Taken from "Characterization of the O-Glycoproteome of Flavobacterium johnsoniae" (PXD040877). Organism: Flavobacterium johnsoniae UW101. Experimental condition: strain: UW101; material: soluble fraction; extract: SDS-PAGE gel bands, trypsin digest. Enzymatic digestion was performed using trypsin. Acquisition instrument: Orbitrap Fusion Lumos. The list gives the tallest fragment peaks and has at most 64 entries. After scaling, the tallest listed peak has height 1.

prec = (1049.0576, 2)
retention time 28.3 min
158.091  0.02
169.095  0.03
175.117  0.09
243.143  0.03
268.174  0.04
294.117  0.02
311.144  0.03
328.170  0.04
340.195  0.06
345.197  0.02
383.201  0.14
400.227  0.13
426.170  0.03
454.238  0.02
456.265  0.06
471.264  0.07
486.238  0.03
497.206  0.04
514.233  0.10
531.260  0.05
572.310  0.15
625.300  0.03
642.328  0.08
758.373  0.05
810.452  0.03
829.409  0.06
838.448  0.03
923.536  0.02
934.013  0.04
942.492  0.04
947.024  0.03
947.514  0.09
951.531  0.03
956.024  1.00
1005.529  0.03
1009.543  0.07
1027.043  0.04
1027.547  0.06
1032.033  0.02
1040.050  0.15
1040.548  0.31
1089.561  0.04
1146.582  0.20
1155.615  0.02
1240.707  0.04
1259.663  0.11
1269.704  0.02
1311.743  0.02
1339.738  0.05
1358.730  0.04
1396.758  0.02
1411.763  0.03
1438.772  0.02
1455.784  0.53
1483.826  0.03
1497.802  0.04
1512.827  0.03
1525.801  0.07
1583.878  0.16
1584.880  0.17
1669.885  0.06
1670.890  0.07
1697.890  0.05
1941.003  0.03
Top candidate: ADGNRKPVIGFIAGETAPAGR
Probability correct: 0.99
Elemental formula: C91H149N29O28
Calculated mass: 2096.1127 Da
Precursor mass error: -5.7 ppm
Matched intensity: 86%
Bonds covered: 15 of 20
From protein: Succinate--CoA ligase [ADP-forming] subunit alpha (sucD, A5FFV4)
Taxon: Flavobacterium johnsoniae
Stretches of unproven order: A1-D2, G3-R5, P18-G20
Fragment assignments: 956.024 [y19^2+] | 1455.784 [y15] | 1040.548 [precursor-17^2+] | 1146.582 [y12] | 1584.880 [y16 M+1] | 1583.878 [y16] | 572.310 [y6] | 1040.050 [precursor-18^2+] | 383.201 [y4-17] | 400.227 [y4] | 1259.663 [y13] | 514.233 [b5] | 175.117 [y1] | 947.514 [y19-17^2+] | 642.328 [b6] | 1670.890 [a17 M+1] | 1525.801 [b15] | 471.264 [y5] | 1669.885 [a17] | 456.265 [int GNRK] | 829.409 [y9] | 758.373 [y8] | 1339.738 [b13] | 1697.890 [b17] | 942.492 [y10] | 1358.730 [y14] | 1089.561 [y11] | 497.206 [b5-17] | 328.170 [int GNR] | 1497.802 [a15] | 486.238 [a5] | 838.448 [b8] | 625.300 [b6-17] | 947.024 [y19-18^2+] | 169.095 [int AP] | 810.452 [a8] | 951.531 [b9] | 1155.615 [b11] | 923.536 [a9] | 454.238 [y5-17] | 1396.758 [b14] | 1311.743 [a13] | 158.091 [y1-17]